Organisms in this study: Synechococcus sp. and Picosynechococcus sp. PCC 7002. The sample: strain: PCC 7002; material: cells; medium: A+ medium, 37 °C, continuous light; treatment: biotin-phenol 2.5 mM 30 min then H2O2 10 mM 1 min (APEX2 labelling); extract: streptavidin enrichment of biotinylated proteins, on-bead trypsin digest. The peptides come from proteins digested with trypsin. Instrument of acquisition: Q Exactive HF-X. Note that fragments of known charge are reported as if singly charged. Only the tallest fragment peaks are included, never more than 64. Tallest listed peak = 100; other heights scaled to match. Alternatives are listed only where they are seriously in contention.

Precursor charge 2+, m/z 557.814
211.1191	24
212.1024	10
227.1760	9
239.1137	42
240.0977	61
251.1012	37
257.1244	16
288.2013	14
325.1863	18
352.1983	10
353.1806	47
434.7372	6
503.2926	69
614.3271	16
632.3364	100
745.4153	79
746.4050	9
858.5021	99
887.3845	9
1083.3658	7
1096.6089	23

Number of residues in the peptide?
It has 9 residues.

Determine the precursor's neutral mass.
1113.613 Da, calculated as (m/z − 1.00728) × 2.

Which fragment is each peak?
ion	m/z
y2 +LR	288.20
y4 +SQ	503.29
y5 +E	632.34
y6 +L	745.42
y7 +L	858.50
b2 +QQ	257.12
y5-H2O	614.33
b2-H2O	239.11
b2-NH3	240.10
b3-H2O	352.20
b3-NH3	353.18
internal LL	227.18

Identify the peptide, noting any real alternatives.
QQLLESQLR
Posterior probability: 99%

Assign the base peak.
That's y5 at m/z 632.3364, in other words the last 5 residues (ESQLR), charge 1+.

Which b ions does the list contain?
b2.

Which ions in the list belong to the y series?
y2, y4, y5, y6 and y7.